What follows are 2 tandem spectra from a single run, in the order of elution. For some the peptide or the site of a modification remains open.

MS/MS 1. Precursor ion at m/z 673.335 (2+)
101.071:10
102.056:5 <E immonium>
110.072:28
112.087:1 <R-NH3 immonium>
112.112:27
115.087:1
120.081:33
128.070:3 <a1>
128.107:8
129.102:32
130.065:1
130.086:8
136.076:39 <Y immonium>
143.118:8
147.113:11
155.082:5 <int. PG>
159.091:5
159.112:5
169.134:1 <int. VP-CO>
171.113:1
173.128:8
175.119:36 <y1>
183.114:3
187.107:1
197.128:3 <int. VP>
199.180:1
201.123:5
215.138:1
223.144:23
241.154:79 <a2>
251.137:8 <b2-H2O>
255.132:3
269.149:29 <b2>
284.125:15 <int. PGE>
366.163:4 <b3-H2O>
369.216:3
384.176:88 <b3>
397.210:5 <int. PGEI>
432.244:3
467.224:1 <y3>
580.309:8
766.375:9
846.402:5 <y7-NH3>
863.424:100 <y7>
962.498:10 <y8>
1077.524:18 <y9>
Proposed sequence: (+26)-EIDVPGEIYER [75%]; else (+26)-ELDVPGEIYER [15%]
Leucine and isoleucine cannot be told apart here.

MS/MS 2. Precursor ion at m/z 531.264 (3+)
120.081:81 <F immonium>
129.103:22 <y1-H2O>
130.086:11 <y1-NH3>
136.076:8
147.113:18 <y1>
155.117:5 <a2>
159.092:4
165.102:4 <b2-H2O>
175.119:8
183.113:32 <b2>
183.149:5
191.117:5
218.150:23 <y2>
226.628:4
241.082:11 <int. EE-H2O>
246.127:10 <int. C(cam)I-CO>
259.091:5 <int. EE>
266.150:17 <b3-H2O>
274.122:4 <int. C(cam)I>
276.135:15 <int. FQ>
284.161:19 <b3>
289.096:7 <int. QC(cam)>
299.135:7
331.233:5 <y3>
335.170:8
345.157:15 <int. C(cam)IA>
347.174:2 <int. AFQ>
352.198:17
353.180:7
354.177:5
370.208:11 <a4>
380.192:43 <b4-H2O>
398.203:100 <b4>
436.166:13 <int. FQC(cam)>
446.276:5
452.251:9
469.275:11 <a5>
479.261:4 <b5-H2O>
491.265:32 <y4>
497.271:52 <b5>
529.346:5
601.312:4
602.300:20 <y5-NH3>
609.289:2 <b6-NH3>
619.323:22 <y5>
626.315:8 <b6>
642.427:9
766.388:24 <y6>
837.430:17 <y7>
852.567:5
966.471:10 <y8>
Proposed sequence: (+26)-VGTNVEEAFQC(cam)IAK [90%]
Explained intensity: 86%
Order not shown by the fragments: V1-G2

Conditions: The biological material was derived from Arabidopsis thaliana. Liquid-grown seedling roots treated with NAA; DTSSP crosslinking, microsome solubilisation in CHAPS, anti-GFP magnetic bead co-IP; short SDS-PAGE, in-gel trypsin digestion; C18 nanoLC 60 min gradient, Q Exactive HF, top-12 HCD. Sample conditions: strain: Col-0; material: roots; treatment: naphthyl acetic acid; dose: 5 µM; time: 3 days after treatment (17 days growth); medium: 0.3x Murashige and Skoog, 1% sucrose, liquid; extract: anti-GFP co-immunoprecipitation of crosslinked microsomes. The peptides come from proteins digested with trypsin.